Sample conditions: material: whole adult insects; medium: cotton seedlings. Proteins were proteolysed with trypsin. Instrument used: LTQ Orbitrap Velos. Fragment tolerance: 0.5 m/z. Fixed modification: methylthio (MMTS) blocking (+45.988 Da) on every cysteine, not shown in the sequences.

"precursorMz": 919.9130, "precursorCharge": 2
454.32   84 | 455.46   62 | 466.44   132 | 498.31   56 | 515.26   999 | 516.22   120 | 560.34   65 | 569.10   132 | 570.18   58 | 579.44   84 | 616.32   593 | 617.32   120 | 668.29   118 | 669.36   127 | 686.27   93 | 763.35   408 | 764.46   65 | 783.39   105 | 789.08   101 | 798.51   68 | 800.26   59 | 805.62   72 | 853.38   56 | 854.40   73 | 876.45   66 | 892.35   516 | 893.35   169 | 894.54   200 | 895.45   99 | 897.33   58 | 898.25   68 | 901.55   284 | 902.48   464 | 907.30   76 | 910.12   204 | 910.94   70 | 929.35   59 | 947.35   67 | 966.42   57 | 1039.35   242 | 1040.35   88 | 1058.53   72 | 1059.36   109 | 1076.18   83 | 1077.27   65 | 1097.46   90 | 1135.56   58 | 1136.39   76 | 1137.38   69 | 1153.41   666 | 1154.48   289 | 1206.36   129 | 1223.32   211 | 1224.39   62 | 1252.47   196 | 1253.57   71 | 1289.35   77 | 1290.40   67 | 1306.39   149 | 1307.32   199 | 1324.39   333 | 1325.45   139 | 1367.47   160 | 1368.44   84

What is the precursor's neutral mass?
Using (m/z − 1.00728) × 2, the mass is 1837.811 Da.

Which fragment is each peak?
| m/z | ion |
|---|---|
| 515.26 | y4 |
| 1153.41 | y9 |
| 616.32 | y5 |
| 892.35 | y7 |
| 763.35 | y6 |
| 1324.39 | b11 |
| 1154.48 | y9 isotope |
| 1039.35 | y8 |
| 1223.32 | b10 |
| 1307.32 | b11-NH3 |
| 1252.47 | y10 |
| 893.35 | y7 isotope |
| 1367.47 | y11 |
| 1306.39 | b11-H2O |
| 1325.45 | b11 isotope |
| 569.10 | b5-H2O |
| 1206.36 | b10-NH3 |
| 669.36 | b6-NH3 |
| 516.22 | y4 isotope |
| 617.32 | y5 isotope |
| 668.29 | b6-H2O |
| 1059.36 | b9-NH3 |
| 686.27 | b6 |
| 1040.35 | y8 isotope |
| 1368.44 | y11 isotope |
| 1076.18 | b9 |
| 1136.39 | y9-NH3 |
| 1253.57 | y10 isotope |
| 1137.38 | y9-NH3 isotope |
| 947.35 | b8 |
| 764.46 | y6 isotope |
| 1077.27 | b9 isotope |
| 1224.39 | b10 isotope |
| 929.35 | b8-H2O |
| 800.26 | b7 |
| 1135.56 | y9-H2O |

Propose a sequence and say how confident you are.
  EDNLDVNFEFTPENR [almost certain, 99%]

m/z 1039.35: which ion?
Ion y8 is the peak at m/z 1039.35: the last 8 residues (FEFTPENR), charge 1+.

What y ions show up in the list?
y4, y5, y6, y7, y8, y9, y10 and y11.

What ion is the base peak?
For m/z 515.26, the assignment is y4: the last 4 residues (PENR), charge 1+.